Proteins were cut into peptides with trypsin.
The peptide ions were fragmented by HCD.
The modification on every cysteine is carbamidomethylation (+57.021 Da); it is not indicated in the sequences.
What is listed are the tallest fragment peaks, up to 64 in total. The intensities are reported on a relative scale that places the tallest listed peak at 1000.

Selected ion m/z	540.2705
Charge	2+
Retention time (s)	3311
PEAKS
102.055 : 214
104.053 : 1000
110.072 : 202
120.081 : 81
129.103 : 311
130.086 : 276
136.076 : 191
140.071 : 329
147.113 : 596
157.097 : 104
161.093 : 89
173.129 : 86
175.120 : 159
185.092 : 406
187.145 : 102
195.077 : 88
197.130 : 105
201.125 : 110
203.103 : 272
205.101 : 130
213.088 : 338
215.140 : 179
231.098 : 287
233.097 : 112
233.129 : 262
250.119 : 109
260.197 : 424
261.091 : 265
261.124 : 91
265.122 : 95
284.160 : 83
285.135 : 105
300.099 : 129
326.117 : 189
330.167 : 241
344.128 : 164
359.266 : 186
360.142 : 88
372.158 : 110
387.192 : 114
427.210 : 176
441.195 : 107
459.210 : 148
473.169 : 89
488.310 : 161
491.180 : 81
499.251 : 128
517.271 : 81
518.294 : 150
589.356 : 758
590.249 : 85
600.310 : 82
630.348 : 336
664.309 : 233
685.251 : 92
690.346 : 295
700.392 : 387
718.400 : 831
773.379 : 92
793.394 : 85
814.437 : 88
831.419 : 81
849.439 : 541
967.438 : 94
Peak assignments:
147.11: y1 +K
260.20: y2 +I
359.27: y3 +V
488.31: y4 +E
589.36: y5 +T
718.40: y6 +E
849.44: y7 +M
231.10: b2 +ET
491.18: b4 +ME
129.10: y1-H2O
130.09: y1-NH3
700.39: y6-H2O
213.09: b2-H2O
344.13: b3-H2O
473.17: b4-H2O
102.06: a1
203.10: a2
205.10: int. TM-CO
233.10: int. TM
261.09: int. ME
330.17: int. TEV
360.14: int. ETE
459.21: int. ETEV
104.05: Imm-M
Proposed peptide: ETMETEVIK [very strong, 99%]
Error: +4.5 ppm
Matched intensity: 58%
Bonds covered: 7 of 8
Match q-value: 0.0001
Precursor neutral mass: 1078.526 Da
Order taken from the database: E1-T2